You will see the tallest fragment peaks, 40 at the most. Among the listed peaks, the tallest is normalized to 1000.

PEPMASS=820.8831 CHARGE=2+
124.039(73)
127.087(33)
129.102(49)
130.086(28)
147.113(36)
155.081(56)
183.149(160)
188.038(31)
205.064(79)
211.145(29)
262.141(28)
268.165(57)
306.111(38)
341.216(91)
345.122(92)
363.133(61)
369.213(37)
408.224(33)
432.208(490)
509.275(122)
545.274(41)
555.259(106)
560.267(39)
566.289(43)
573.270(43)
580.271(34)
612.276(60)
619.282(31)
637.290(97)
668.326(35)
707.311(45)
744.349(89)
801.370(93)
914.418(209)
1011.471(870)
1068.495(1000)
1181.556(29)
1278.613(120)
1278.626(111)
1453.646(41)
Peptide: GM[Oxidation]TGPIGPP[Oxidation]GPSGAP[Oxidation]GDK
Certainty: 75%
Lower-ranked matches: none
Ion assignments: {"y12": 1068.495, "y11": 1011.471, "y4": 432.208, "y10": 914.418, "PI-CO internal": 183.149, "y14": 1278.626, "b6-H2O": 555.259, "y9": 801.370, "b4-H2O": 345.122, "y8": 744.349, "b2": 205.064, "b4": 363.133, "b7-H2O": 612.276, "GPI internal": 268.165, "GP internal": 155.081, "y1-H2O": 129.102, "b6": 573.270, "b7-CH4SO": 566.289, "a6": 545.274, "y6": 560.267, "b3": 306.111, "TGPI internal": 369.213, "y1": 147.113, "y15++": 668.326, "GP-CO internal": 127.087, "PI internal": 211.145, "y2": 262.141, "y1-NH3": 130.086}

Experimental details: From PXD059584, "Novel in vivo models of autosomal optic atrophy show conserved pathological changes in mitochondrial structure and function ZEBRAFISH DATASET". The sample was taken from Danio rerio. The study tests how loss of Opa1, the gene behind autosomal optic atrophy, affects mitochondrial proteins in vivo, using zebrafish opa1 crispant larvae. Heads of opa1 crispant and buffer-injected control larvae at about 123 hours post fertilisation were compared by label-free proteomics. For digestion, trypsin was used. Acquisition was done on Q Exactive. Fragments with a clear isotope pattern were recalculated as singly charged ions.